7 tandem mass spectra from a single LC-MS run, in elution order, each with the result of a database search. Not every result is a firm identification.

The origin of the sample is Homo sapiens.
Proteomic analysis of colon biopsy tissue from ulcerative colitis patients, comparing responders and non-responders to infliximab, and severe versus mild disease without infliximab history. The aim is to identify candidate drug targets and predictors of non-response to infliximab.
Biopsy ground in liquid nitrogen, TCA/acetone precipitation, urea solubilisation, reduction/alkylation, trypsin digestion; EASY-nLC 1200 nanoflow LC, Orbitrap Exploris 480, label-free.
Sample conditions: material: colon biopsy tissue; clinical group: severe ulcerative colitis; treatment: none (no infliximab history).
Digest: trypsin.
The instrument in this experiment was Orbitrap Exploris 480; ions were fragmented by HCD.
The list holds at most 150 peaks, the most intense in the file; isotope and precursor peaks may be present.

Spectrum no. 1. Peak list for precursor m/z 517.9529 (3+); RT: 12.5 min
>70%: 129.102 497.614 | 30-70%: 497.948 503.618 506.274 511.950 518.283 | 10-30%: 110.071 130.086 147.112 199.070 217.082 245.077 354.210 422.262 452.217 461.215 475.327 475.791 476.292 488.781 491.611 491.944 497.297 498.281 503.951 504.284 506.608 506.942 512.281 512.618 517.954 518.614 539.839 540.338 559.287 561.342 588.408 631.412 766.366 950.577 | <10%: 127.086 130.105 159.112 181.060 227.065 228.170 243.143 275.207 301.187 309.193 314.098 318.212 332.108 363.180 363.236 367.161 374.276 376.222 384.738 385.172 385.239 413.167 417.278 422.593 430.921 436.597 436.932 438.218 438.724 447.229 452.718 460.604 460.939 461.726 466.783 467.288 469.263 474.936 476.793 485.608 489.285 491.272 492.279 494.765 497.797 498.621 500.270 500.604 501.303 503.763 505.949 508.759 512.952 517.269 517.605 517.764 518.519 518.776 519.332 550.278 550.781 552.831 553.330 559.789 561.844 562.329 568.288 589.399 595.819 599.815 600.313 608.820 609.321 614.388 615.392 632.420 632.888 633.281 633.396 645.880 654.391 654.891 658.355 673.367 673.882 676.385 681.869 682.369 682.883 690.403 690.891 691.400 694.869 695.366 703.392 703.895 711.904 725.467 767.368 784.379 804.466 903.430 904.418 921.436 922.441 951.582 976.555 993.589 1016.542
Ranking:
1. EDSVKPGAHLTVK(carb)K	85%
PTMs: carbamylation on K13; Molecular formula: C67H114N20O22
Peak annotations:
* 110.071 = immonium H
* 129.102 = y1-H2O
* 130.086 = y1-NH3
* 130.105 = y1-H2O iso1
* 147.112 = y1
* 217.082 = a2
* 227.065 = b2-H2O
* 245.077 = b2
* 301.187 = y2-NH3
* 314.098 = b3-H2O
* 318.212 = y2
* 332.108 = b3
* 354.210 = int. KPGA
* 376.222 = y6-NH3++
* 384.738 = y6++
* 385.239 = y6++ iso1
* 413.167 = b4-H2O
* 417.278 = y3
* 436.597 = y12+++
* 436.932 = y12+++ iso1
* 452.217 = b9-H2O++
* 452.718 = b9-H2O++ iso1
* 474.936 = y13+++
* 488.781 = y9-NH3++
* 489.285 = y9-NH3++ iso1
* 497.297 = y9++
* 497.797 = y9++ iso1
* 501.303 = y4-NH3
* 508.759 = b10-H2O++
* 511.950 = prec-H2O+++
* 512.281 = prec-H2O+++ iso1
* 512.618 = prec-H2O+++ iso2
* 512.952 = prec-H2O+++ iso3
* 517.954 = prec+++
* 552.831 = y10-NH3++
* 553.330 = y10-NH3++ iso1
* 559.287 = b11-H2O++
* 559.789 = b11-H2O++ iso1
* 561.342 = y10++
* 561.844 = y10++ iso1
* 568.288 = b11++
* 608.820 = b12-H2O++
* 609.321 = b12-H2O++ iso1
* 614.388 = y5-NH3
* 615.392 = y5-NH3 iso1
* 631.412 = y5
* 632.420 = y5 iso1
* 645.880 = y12-NH3++
* 654.391 = y12++
* 654.891 = y12++ iso1
* 703.392 = y13-NH3++
* 703.895 = y13-NH3++ iso1
* 711.904 = y13++
* 766.366 = b8-H2O
* 767.368 = b8-H2O iso1
* 784.379 = b8
* 903.430 = b9-H2O
* 904.418 = b9-NH3
* 921.436 = b9
* 922.441 = b9 iso1
* 976.555 = y9-NH3
* 993.589 = y9

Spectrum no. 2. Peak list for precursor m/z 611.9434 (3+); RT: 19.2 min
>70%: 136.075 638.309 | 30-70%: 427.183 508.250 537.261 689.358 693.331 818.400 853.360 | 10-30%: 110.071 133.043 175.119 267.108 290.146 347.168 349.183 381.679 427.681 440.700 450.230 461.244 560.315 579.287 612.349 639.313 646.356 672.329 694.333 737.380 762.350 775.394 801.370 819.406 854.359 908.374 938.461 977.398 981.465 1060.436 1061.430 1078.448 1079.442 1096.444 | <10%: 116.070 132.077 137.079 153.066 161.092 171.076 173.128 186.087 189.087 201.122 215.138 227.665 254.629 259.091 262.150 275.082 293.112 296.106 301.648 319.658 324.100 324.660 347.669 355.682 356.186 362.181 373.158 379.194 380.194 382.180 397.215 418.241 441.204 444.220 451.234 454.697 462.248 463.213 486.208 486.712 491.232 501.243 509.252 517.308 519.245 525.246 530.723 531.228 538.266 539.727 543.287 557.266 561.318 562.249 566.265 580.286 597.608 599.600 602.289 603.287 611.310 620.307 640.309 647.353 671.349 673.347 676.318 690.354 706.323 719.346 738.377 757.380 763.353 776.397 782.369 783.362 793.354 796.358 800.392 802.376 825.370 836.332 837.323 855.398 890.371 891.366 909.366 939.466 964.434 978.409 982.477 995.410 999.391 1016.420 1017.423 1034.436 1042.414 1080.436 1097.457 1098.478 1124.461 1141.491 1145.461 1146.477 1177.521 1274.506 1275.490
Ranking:
1. HELQANC(cam)YEEVK(carb)DR	90%
PTMs: carbamidomethylation on C7 and carbamylation on K12; Molecular formula: C75H116N24O28S
Peak annotations:
* 110.071 = immonium H
* 133.043 = immonium C(cam)
* 136.075 = immonium Y
* 137.079 = immonium Y iso1
* 175.119 = y1
* 186.087 = int. AN
* 254.629 = b4++
* 259.091 = int. EE
* 267.108 = b2
* 275.082 = int. NC(cam)
* 290.146 = y2
* 293.112 = int. YE
* 296.106 = int. C(cam)Y-CO
* 324.100 = int. C(cam)Y
* 347.168 = b6++
* 347.669 = b6++ iso1
* 362.181 = b3-H2O
* 380.194 = b3
* 427.183 = b7++
* 427.681 = b7++ iso1
* 444.220 = y3-NH3
* 461.244 = y3
* 462.248 = y3 iso1
* 491.232 = y7++
* 508.250 = b4
* 509.252 = b4 iso1
* 543.287 = y4-NH3
* 560.315 = y4
* 561.318 = y4 iso1
* 562.249 = y8-H2O++
* 579.287 = b5
* 580.286 = b5 iso1
* 671.349 = y5-H2O
* 672.329 = y5-NH3
* 689.358 = y5
* 693.331 = b6
* 694.333 = b6 iso1
* 800.392 = y6-H2O
* 801.370 = y6-NH3
* 802.376 = y6-NH3 iso1
* 818.400 = y6
* 819.406 = y6 iso1
* 825.370 = a7
* 836.332 = b7-NH3
* 853.360 = b7
* 854.359 = b7 iso1
* 964.434 = y7-NH3
* 981.465 = y7
* 982.477 = y7 iso1
* 999.391 = b8-NH3
* 1016.420 = b8
* 1017.423 = b8 iso1
* 1124.461 = y8-NH3
* 1141.491 = y8
* 1145.461 = b9
* 1274.506 = b10

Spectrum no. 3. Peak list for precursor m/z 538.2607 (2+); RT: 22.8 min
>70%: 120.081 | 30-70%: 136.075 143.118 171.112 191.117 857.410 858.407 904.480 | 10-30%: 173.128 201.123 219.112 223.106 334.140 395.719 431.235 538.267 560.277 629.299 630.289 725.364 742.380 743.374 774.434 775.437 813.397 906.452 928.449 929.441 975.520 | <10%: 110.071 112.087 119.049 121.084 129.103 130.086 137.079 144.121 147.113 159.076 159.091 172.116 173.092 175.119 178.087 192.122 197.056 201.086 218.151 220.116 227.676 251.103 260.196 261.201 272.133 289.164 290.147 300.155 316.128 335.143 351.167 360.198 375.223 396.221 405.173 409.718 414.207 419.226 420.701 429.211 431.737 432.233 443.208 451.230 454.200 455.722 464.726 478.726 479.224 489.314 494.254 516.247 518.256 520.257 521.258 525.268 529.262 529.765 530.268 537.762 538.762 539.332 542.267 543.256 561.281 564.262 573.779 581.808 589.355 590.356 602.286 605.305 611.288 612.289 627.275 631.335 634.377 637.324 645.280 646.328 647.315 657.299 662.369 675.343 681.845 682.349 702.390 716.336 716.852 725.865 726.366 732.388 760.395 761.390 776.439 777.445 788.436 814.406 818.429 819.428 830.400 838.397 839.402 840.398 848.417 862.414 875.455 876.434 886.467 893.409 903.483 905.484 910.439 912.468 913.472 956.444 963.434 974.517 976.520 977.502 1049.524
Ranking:
1. FADLS(-h2o)EAANR	85%
PTMs: dehydration on S5; Molecular formula: C46H70N14O16
Peak annotations:
* 112.087 = immonium R-NH3
* 120.081 = immonium F
* 121.084 = immonium F iso1
* 173.092 = int. EA-CO
* 175.119 = y1
* 191.117 = a2
* 192.122 = a2 iso1
* 201.086 = int. EA
* 219.112 = b2
* 220.116 = b2 iso1
* 272.133 = y2-NH3
* 289.164 = y2
* 300.155 = int. ADL
* 316.128 = b3-H2O
* 334.140 = b3
* 335.143 = b3 iso1
* 360.198 = y3
* 414.207 = y4-NH3
* 420.701 = y8-NH3++
* 429.211 = y8++
* 431.235 = y4
* 455.722 = y9-H2O++
* 464.726 = y9++
* 516.247 = b5
* 529.262 = prec-H2O++
* 529.765 = prec-H2O++ iso1
* 530.268 = prec-H2O++ iso2
* 542.267 = y5-H2O
* 543.256 = y5-NH3
* 560.277 = y5
* 561.281 = y5 iso1
* 611.288 = y6-H2O
* 627.275 = b6-H2O
* 629.299 = y6
* 645.280 = b6
* 725.364 = y7-NH3
* 726.366 = y7-NH3 iso1
* 742.380 = y7
* 839.402 = y8-H2O
* 840.398 = y8-H2O iso1
* 857.410 = y8
* 858.407 = y8 iso1
* 910.439 = y9-H2O
* 928.449 = y9

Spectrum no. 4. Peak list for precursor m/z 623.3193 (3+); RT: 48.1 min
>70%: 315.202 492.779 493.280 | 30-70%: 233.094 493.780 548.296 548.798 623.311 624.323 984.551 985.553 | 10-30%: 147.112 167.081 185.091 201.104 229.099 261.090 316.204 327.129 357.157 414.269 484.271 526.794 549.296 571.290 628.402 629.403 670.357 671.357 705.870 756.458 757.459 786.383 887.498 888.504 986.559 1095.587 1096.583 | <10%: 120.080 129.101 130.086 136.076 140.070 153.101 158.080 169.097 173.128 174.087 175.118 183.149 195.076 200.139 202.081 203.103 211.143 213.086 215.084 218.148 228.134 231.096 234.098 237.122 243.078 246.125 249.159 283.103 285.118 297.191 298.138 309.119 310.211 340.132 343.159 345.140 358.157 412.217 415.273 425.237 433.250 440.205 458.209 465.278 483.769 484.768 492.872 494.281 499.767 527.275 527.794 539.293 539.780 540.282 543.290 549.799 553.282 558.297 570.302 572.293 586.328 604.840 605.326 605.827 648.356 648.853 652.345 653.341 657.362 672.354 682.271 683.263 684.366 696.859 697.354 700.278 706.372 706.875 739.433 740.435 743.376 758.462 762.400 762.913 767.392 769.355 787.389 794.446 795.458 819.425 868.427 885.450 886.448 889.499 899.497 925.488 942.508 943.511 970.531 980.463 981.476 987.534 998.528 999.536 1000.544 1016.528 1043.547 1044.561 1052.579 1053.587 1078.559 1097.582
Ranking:
1. ETNLDSLPLVDTHSK(carb)R	90%
PTMs: carbamylation on K15; Molecular formula: C78H130N24O29
Peak annotations:
* 175.118 = y1
* 203.103 = a2
* 213.086 = b2-H2O
* 231.096 = b2
* 310.211 = int. PLV
* 327.129 = b3-H2O
* 343.159 = int. NLD
* 345.140 = b3
* 425.237 = int. PLVD
* 433.250 = y3
* 440.205 = b4-H2O
* 499.767 = y8++
* 539.293 = y9-H2O++
* 539.780 = y9-NH3++
* 540.282 = y9-NH3++ iso1
* 548.296 = y9++
* 548.798 = y9++ iso1
* 549.296 = y9++ iso2
* 549.799 = y9++ iso3
* 553.282 = y4-NH3
* 570.302 = y4
* 604.840 = y10++
* 648.356 = y11++
* 648.853 = y11++ iso1
* 653.341 = y5-H2O
* 696.859 = y12-H2O++
* 697.354 = y12-NH3++
* 705.870 = y12++
* 706.372 = y12++ iso1
* 706.875 = y12++ iso2
* 762.400 = y13++
* 769.355 = y6-NH3
* 786.383 = y6
* 787.389 = y6 iso1
* 819.425 = y14++
* 868.427 = y7-NH3
* 885.450 = y7
* 886.448 = y7 iso1
* 998.528 = y8
* 999.536 = y8 iso1
* 1078.559 = y9-NH3
* 1095.587 = y9
* 1096.583 = y9 iso1
* 1097.582 = y9 iso2

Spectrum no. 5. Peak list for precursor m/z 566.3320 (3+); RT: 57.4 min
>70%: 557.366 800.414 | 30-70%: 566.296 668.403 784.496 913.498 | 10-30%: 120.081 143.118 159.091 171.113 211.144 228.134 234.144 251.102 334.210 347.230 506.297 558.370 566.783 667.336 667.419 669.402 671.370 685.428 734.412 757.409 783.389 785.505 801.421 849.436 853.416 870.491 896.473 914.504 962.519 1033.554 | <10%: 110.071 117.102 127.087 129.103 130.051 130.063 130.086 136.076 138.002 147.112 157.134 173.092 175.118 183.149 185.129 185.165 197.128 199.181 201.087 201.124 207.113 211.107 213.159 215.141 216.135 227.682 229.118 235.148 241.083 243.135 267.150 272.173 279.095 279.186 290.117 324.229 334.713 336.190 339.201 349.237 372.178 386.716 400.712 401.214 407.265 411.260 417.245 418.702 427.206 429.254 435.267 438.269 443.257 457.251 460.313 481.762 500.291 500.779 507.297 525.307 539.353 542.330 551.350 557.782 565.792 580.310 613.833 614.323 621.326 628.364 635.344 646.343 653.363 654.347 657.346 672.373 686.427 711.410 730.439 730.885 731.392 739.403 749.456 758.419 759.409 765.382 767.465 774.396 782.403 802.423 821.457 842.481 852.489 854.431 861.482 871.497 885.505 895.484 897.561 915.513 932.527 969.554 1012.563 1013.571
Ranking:
1. KK(carb)ELEEIVQPIISK	75%
2. K(carb)KELEEIVQPIISK	10%
Same sequence; the site is what is uncertain.
Peak annotations for the leading candidate:
* 129.103 = y1-H2O
* 130.086 = y1-NH3
* 147.112 = y1
* 183.149 = int. PI-CO
* 185.165 = int. IV-CO
* 201.124 = int. IS
* 211.144 = int. PI
* 213.159 = int. IV
* 215.141 = int. EL-CO
* 216.135 = y2-H2O
* 228.134 = int. VQ
* 234.144 = y2
* 235.148 = y2 iso1
* 243.135 = int. EL
* 279.186 = y5++
* 324.229 = int. PII
* 334.210 = y6-H2O++
* 334.713 = y6-H2O++ iso1
* 336.190 = b5++
* 339.201 = int. QPI
* 347.230 = y3
* 372.178 = int. ELE
* 400.712 = b6++
* 401.214 = b6++ iso1
* 411.260 = int. PIIS
* 438.269 = int. IVQP
* 457.251 = b7++
* 460.313 = y4
* 525.307 = b4-NH3
* 539.353 = y5-H2O
* 542.330 = b4
* 557.366 = y5
* 558.370 = y5 iso1
* 653.363 = b5-H2O
* 654.347 = b5-NH3
* 667.419 = y6-H2O
* 668.403 = y6-NH3
* 669.402 = y6-NH3 iso1
* 671.370 = b5
* 672.373 = b5 iso1
* 685.428 = y6
* 686.427 = y6 iso1
* 767.465 = y7-NH3
* 782.403 = b6-H2O
* 783.389 = b6-NH3
* 784.496 = y7
* 785.505 = y7 iso1
* 800.414 = b6
* 801.421 = b6 iso1
* 802.423 = b6 iso2
* 885.505 = a7
* 895.484 = b7-H2O
* 896.473 = b7-NH3
* 913.498 = b7
* 914.504 = b7 iso1
* 915.513 = b7 iso2
* 1012.563 = b8
* 1013.571 = b8 iso1

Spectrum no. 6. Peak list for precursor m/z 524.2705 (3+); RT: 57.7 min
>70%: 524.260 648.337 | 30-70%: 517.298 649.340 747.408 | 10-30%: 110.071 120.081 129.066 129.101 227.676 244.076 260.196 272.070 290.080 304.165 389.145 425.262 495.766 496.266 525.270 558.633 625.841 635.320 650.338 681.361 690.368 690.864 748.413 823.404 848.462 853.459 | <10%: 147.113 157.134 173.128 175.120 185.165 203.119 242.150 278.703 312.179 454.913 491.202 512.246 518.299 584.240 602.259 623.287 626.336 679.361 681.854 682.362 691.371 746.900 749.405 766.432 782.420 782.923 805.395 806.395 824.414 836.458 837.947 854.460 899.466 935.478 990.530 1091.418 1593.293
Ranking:
1. MKEFVSTVMEQLK picked at isotope +1	99%
PTMs: none; Molecular formula: C69H116N16O21S2
Peak annotations:
* 120.081 = immonium F
* 129.101 = y1-H2O
* 147.113 = y1
* 260.196 = y2
* 517.298 = y4
* 518.299 = y4 iso1
* 635.320 = b5
* 648.337 = y5
* 649.340 = y5 iso1
* 650.338 = y5 iso2
* 747.408 = y6
* 748.413 = y6 iso1
* 805.395 = b7-H2O
* 806.395 = b7-H2O iso1
* 823.404 = b7
* 824.414 = b7 iso1
* 848.462 = y7
* 935.478 = y8

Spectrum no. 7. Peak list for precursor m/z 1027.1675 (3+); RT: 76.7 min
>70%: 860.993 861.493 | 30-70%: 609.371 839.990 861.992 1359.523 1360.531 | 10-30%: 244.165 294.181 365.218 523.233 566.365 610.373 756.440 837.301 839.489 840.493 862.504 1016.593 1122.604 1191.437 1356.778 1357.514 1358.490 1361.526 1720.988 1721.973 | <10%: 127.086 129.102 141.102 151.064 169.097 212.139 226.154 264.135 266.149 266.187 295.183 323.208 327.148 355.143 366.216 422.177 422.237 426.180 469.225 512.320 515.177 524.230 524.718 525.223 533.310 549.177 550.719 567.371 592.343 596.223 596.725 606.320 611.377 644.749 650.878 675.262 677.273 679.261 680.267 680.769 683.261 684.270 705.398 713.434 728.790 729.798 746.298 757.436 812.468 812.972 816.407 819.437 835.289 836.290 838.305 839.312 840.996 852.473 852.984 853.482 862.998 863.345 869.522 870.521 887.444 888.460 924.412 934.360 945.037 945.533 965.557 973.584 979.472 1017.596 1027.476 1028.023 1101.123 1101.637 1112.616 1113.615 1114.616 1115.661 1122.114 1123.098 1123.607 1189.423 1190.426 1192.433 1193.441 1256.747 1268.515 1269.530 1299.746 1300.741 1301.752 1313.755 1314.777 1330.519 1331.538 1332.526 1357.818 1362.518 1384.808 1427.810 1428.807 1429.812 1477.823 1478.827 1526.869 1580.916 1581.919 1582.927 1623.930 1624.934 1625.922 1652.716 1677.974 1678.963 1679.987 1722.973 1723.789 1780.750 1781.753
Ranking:
1. KC(cam)C(cam)VEC(cam)PPC(cam)PAPPVAGPSVFLFPPK(carb)PK	90%
PTMs: carbamidomethylation on C2, carbamidomethylation on C3, carbamidomethylation on C6, carbamidomethylation on C9 and carbamylation on K25; Molecular formula: C139H215N35O36S4
Peak annotations:
* 129.102 = y1-H2O
* 141.102 = int. PA-CO
* 169.097 = int. PA
* 226.154 = y2-H2O
* 244.165 = y2
* 266.149 = int. PAP
* 294.181 = int. PPV
* 295.183 = int. PPV iso1
* 355.143 = int. C(cam)PP
* 365.218 = int. APPV
* 366.216 = int. PPK(carb)
* 422.237 = int. PPVAG
* 426.180 = int. PC(cam)PA
* 512.320 = y4
* 515.177 = int. C(cam)PPC(cam)
* 523.233 = int. PPC(cam)PA
* 533.310 = int. PAPPVA
* 549.177 = int. C(cam)C(cam)VE
* 592.343 = y5-NH3
* 596.223 = b9++
* 596.725 = b9++ iso1
* 609.371 = y5
* 610.373 = y5 iso1
* 611.377 = y5 iso2
* 644.749 = b10++
* 677.273 = b5
* 680.267 = b11++
* 680.769 = b11++ iso1
* 705.398 = y13-H2O++
* 728.790 = b12++
* 756.440 = y6
* 812.468 = y15++
* 812.972 = y15++ iso1
* 837.301 = b6
* 838.305 = b6 iso1
* 839.312 = b6 iso2
* 852.473 = y16-NH3++
* 860.993 = y16++
* 861.493 = y16++ iso1
* 861.992 = y16++ iso2
* 869.522 = y7
* 870.521 = y7 iso1
* 934.360 = b7
* 945.037 = y18++
* 945.533 = y18++ iso1
* 1016.593 = y8
* 1017.596 = y8 iso1
* 1115.661 = y9
* 1122.114 = y21++
* 1191.437 = b9
* 1192.433 = b9 iso1
* 1193.441 = b9 iso2
* 1299.746 = y11
* 1300.741 = y11 iso1
* 1301.752 = y11 iso2
* 1331.538 = a11
* 1356.778 = y12
* 1359.523 = b11
* 1360.531 = b11 iso1
* 1361.526 = b11 iso2
* 1362.518 = b11 iso3
* 1427.810 = y13
* 1428.807 = y13 iso1
* 1429.812 = y13 iso2
* 1526.869 = y14
* 1623.930 = y15
* 1624.934 = y15 iso1
* 1652.716 = b14
* 1720.988 = y16
* 1780.750 = b16
* 1781.753 = b16 iso1